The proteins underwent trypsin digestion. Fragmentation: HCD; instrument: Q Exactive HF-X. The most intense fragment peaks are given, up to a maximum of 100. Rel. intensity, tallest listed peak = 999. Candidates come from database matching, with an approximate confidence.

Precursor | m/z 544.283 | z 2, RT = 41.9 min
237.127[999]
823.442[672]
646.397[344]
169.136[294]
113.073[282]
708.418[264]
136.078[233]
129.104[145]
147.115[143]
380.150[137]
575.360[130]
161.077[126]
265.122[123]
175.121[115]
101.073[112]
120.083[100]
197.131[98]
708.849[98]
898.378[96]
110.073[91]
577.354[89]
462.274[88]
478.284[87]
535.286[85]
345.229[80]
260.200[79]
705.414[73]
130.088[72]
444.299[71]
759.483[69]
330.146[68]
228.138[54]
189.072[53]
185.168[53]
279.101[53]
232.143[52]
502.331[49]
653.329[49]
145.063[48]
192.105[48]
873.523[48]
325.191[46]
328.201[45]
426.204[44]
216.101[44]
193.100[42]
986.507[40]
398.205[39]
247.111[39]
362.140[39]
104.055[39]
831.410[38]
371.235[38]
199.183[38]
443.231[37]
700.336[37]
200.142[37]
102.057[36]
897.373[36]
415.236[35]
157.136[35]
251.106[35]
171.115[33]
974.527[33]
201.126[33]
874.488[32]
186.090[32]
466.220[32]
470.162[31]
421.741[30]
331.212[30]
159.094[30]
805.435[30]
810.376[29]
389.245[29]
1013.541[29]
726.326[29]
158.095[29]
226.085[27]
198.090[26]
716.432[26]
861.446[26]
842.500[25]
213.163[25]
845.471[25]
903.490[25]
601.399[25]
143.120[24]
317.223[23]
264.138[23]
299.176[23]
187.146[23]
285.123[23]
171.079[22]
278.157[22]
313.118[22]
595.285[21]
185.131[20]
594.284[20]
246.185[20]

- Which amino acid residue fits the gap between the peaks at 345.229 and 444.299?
  Taking the difference yields 99.070, in agreement with valine (V), residue mass 99.068.

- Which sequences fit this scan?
  TYDYTVGIR [very strong]

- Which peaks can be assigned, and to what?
  237.13	a2
823.44	y7
708.42	y6
136.08	imm. Y
380.15	b3
265.12	b2
175.12	y1
345.23	y3
444.30	y4
328.20	y3-NH3
986.51	y8
247.11	b2-H2O
362.14	b3-H2O
371.24	internal TVGI
805.44	y7-H2O
158.10	y1-NH3

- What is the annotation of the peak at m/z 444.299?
  The peak at m/z 444.299 comes from y4, that is, the last 4 residues (VGIR), charge 1+.

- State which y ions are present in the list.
  y1, y3, y4, y6, y7 and y8.